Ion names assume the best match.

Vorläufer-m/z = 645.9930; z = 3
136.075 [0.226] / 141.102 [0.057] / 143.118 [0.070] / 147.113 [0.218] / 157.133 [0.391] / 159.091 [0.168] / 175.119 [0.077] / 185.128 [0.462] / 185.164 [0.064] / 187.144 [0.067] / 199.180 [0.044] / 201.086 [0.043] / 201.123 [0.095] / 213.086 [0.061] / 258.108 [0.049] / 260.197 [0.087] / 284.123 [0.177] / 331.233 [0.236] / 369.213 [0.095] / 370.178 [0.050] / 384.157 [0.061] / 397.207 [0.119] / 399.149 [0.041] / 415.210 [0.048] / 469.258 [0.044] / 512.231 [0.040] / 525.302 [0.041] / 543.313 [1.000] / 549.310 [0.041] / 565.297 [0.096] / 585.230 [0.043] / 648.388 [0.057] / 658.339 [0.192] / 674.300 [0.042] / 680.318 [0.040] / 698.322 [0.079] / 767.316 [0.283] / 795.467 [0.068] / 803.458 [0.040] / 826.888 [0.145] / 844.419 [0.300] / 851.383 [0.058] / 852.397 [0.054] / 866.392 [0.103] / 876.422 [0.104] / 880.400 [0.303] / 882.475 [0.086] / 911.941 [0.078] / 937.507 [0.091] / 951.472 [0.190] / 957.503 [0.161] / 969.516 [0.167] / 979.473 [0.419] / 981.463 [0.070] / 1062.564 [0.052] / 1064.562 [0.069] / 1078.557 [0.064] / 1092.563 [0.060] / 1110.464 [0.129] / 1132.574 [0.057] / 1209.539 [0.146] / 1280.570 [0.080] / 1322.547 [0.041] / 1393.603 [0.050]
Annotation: y1 147.113; a2 157.133; imm. W 159.091; b2 185.128; int. DP 213.086; y2 260.197; int. PDA 284.123; y3 331.233; int. PDAL 397.207; int. DPDA 399.149; y5-H2O 525.302; y5 543.313; y6 658.339; b8 767.316; y15^2+ 826.888; y7 844.419; y16^2+ 876.422; b9 880.400; y17^2+ 911.941; a10 951.472; y8 957.503; b10 979.473
Top hit: IAVGSDSDLVIWDPDALK with a sodium ion in place of a proton (+21.982 Da) (unlocalised)
Assignment confidence: 90%
From protein: Dihydropyrimidinase-related protein 3 (Dpysl3, Q62188)
Species: Mus musculus
Measured neutral mass: 1934.957 Da

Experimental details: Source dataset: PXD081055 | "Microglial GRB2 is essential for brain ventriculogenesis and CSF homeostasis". The sample was sourced from Mus musculus. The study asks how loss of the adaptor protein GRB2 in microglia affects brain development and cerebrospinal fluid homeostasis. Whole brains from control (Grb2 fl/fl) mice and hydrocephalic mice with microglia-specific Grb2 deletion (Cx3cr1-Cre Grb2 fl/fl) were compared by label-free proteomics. Recorded for this sample: material: whole brain; genotype: microglia-specific Grb2 knockout (Cx3cr1-Cre Grb2 fl/fl); health: hydrocephalus. The digestion used trypsin. Mass spectrometer Q Exactive Plus, fragmentation HCD.